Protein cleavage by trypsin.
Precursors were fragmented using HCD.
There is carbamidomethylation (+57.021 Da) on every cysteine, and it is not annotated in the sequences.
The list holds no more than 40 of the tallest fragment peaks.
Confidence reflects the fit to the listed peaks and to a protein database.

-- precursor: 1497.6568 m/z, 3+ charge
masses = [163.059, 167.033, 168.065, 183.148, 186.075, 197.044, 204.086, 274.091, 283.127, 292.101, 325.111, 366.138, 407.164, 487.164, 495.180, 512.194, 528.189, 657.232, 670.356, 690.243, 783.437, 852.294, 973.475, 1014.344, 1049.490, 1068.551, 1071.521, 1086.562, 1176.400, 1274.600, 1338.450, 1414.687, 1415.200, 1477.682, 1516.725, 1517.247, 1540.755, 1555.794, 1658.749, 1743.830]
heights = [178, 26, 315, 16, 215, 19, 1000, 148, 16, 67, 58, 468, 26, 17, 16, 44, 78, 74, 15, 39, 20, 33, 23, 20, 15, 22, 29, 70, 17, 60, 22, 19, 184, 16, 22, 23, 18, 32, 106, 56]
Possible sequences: unknown
Measured neutral mass: 4489.949 Da